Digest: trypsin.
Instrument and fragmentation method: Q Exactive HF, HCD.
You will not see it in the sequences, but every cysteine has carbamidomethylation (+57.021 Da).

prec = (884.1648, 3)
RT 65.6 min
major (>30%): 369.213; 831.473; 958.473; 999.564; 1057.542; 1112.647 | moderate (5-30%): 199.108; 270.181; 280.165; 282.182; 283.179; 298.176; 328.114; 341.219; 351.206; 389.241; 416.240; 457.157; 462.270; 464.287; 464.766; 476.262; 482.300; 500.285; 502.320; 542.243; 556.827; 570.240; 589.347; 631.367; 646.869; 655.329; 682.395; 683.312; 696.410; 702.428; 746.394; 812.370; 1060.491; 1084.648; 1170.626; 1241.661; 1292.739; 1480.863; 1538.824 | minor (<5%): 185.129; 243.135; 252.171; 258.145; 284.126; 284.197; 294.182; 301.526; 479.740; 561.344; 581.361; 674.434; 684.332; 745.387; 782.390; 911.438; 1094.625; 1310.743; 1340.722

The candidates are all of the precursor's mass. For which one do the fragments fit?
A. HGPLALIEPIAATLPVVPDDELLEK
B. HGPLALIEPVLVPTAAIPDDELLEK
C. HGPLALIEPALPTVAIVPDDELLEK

HGPLALIEPALPTVAIVPDDELLEK, choice C. Matched ions (b and y): 16 for A, 12 for B and 23 for C.

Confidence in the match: 0.99
Fragment assignments: 1112.65 is b11; 958.47 is y8; 831.47 is b8; 999.56 is b10; 1057.54 is y9; 369.21 is int. PTVA; 280.17 is int. PTV-H2O; 702.43 is b7; 1241.66 is y11; 1170.63 is y10; 298.18 is int. PTV; 570.24 is int. PDDEL; 199.11 is int. PT; 589.35 is b6; 457.16 is int. PDDE; 1084.65 is a11; 556.83 is b11 2+; 328.11 is int. PDD; 746.39 is y6; 482.30 is int. PTVAI; 631.37 is y5; 476.26 is b5; 502.32 is y4; 282.18 is int. PLA; 696.41 is b14-H2O 2+; 1292.74 is b13-H2O; 1538.82 is y14; 646.87 is b13-H2O 2+; 500.29 is b10 2+; 389.24 is y3; 1480.86 is b15; 416.24 is b8 2+; 464.77 is b9 2+; 243.14 is int. IE; 479.74 is y8 2+; 284.20 is int. VAI; 258.15 is y2-H2O; 1340.72 is y12; 185.13 is int. LA; 674.43 is a7; 1310.74 is b13